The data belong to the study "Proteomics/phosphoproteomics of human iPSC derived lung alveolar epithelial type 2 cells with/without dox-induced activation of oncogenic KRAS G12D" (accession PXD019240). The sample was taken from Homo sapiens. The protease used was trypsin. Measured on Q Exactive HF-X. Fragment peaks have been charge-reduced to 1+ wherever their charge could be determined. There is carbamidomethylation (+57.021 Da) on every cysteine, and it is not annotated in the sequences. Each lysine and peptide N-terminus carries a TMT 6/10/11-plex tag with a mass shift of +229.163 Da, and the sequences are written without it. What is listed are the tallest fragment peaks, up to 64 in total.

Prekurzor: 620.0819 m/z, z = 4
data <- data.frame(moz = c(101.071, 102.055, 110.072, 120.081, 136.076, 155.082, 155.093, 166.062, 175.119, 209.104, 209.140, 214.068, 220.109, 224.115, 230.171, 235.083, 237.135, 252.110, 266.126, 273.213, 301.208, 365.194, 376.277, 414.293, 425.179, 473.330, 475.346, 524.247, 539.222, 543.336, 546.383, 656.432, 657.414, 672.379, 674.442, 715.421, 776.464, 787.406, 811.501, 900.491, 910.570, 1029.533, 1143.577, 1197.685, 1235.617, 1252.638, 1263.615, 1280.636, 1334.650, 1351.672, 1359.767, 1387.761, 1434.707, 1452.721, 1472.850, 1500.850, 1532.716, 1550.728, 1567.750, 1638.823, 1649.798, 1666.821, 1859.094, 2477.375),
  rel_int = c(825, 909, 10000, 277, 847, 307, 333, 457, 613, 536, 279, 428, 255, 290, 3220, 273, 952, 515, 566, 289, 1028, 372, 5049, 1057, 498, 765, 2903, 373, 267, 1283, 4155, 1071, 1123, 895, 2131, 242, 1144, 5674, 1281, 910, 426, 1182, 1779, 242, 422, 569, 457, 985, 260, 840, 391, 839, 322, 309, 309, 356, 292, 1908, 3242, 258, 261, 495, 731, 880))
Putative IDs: {"ALEEDIENHATDVHQAVK": "firm, 99%"}
PTMs: only the fixed ones; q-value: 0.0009; Precursor neutral mass: 2476.298 Da
Fragment matches:
101.071 → immonium Q
102.055 → immonium E
110.072 → immonium H
209.104 → int. HA
209.140 → int. VH-CO
224.115 → int. NH-CO
230.171 → whole tag
237.135 → int. VH
252.110 → int. NH
266.126 → int. HQ
273.213 → a1
301.208 → b1
365.194 → int. VHQ
376.277 → y1
414.293 → b2
425.179 → int. HATD
475.346 → y2
543.336 → b3
546.383 → y3
656.432 → y4-H2O
657.414 → y4-NH3
672.379 → b4
674.442 → y4
787.406 → b5
811.501 → y5
900.491 → b6
910.570 → y6
1029.533 → b7
1143.577 → b8
1197.685 → y9
1252.638 → a9
1263.615 → b9-NH3
1280.636 → b9
1334.650 → b10-NH3
1351.672 → b10
1434.707 → b11-H2O
1452.721 → b11
1550.728 → b12-NH3
1567.750 → b12
1638.823 → a13
1649.798 → b13-NH3
1666.821 → b13